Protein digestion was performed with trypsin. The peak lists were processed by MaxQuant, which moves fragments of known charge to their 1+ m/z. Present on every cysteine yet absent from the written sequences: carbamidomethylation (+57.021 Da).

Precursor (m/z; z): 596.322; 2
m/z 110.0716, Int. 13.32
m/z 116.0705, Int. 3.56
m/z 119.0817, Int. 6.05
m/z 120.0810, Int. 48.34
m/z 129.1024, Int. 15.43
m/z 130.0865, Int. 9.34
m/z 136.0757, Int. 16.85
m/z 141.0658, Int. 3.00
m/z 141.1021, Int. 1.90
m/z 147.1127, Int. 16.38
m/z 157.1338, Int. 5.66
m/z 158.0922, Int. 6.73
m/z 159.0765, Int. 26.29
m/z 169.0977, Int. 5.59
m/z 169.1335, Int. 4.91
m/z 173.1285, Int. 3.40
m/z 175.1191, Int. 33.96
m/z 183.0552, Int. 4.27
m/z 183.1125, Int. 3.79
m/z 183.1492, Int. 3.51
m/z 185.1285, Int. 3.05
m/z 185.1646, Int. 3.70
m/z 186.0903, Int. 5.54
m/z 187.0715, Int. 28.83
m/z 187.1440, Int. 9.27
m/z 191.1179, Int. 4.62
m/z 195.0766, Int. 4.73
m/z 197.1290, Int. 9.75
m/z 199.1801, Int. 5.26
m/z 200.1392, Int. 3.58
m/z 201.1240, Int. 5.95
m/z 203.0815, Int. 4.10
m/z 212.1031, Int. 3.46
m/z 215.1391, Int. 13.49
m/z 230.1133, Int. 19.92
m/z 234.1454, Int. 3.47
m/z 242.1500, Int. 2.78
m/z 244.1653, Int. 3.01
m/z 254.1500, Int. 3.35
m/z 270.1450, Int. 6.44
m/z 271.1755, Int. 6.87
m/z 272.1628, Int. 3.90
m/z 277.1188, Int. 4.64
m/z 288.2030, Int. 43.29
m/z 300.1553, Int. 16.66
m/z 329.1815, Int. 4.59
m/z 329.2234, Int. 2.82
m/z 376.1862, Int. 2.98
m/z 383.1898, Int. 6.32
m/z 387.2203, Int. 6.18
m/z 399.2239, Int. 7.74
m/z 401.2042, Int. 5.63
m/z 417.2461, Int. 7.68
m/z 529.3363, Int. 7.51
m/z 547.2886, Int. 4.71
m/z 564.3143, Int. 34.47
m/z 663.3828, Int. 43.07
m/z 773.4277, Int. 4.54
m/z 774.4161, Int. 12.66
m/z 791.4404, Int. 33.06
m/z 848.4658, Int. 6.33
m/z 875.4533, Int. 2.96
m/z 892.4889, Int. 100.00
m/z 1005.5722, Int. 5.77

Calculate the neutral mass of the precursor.
1190.629 Da. Working: subtract the proton mass 1.00728 from the m/z, then multiply by 2.

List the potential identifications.
DAITQVFELR [very strong]

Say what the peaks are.
imm(F) = 120.0810 | AI-CO internal = 157.1338 | y1-NH3 = 158.0922 | a2 = 159.0765 | y1 = 175.1191 | AI internal = 185.1285 | b2 = 187.0715 | IT-CO internal = 187.1440 | IT-H2O internal = 197.1290 | TQ-H2O internal = 212.1031 | IT internal = 215.1391 | TQ internal = 230.1133 | y2-NH3 = 271.1755 | a3 = 272.1628 | FE internal = 277.1188 | y2 = 288.2030 | b3 = 300.1553 | TQV internal = 329.1815 | VFE internal = 376.1862 | b4-H2O = 383.1898 | y6-H2O++ = 387.2203 | b4 = 401.2042 | y3 = 417.2461 | y4-NH3 = 547.2886 | y4 = 564.3143 | y5 = 663.3828 | y6-H2O = 773.4277 | y6-NH3 = 774.4161 | y6 = 791.4404 | y7 = 892.4889 | y8 = 1005.5722

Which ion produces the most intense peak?
The ion y7 gives the peak at m/z 892.4889; it corresponds to the last 7 residues (TQVFELR), charge 1+.

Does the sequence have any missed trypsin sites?
None present.

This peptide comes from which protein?
Ras-related GTP-binding protein C (LOC126911528, A0A9R0F0R6, Spodoptera frugiperda), residues 339 to 348; the same sequence is also encoded elsewhere (other genes: 3).

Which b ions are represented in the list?
b2, b3 and b4.